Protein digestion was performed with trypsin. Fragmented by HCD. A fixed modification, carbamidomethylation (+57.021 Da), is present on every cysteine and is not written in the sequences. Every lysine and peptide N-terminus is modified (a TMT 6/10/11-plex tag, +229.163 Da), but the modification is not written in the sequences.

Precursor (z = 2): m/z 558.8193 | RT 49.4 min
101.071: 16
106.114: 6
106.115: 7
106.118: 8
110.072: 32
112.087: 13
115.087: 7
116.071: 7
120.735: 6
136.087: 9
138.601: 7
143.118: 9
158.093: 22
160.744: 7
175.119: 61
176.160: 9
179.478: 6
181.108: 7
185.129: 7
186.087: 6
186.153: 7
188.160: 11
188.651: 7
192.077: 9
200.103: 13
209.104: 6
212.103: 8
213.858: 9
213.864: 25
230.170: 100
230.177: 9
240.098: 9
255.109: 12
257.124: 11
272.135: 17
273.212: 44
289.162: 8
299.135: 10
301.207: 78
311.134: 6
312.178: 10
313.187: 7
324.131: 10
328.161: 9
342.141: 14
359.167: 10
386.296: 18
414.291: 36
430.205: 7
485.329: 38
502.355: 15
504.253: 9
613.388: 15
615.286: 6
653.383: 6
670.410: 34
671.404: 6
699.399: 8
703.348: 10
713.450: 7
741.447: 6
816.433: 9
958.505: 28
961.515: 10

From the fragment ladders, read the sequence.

In neutral form, the 2+ precursor at m/z 558.8193 has a mass of 1115.624 Da.

y series read C-terminus first; origin at water plus a proton (19.018):
y1 175.119: +156.101 = R
y2 289.162: +114.043 = N
y? 504.253: +215.091 = possibly N + T, or Q + S (order not shown)
y? 703.348: +199.095 = possibly A + Q (order not shown)
y? 816.433: +113.085 = L/I
Spacing between the final y ion and MH+: 300.20 = A with the terminal +229.16

b-ion ladder, read starting at the N-terminus, from a single proton (1.007):
b1 301.207: +300.200 = A with the terminal +229.16
b2 414.291: +113.084 = L/I
b3 485.329: +71.038 = A
b4 613.388: +128.059 = Q
b5 670.410: +57.022 = G
b6 741.447: +71.037 = A
Subtract the last b ion from the whole peptide (MH+, less water): 357.17 = a gap that this step does not resolve

Between the cleavages of b 741.447 and y 289.162, by the precursor mass: 87.03 = S

The peptide comes out as AIAQGASNR, calculated mass 1115.625 Da. The steps do not tell L from I, so the letters chosen there are not shown by the ladders.

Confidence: confident
Peak identities: immonium Q (101.071); immonium R-NH3 (112.087); y1-NH3 (158.093); y1 (175.119); int(IA) (185.129); int(QG) (186.087); int(AQ) (200.103); whole tag (230.170); int(AQG) (257.124); y2-NH3 (272.135); a1 (273.212); y2 (289.162); b1 (301.207); int(IAQ) (313.187); int(AQGA) (328.161); y3-NH3 (359.167); a2 (386.296); b2 (414.291); y4-NH3 (430.205); b3 (485.329); y5 (504.253); b4 (613.388); y6-NH3 (615.286); b5-NH3 (653.383); b5 (670.410); y7 (703.348); a6 (713.450); b6 (741.447); y8 (816.433)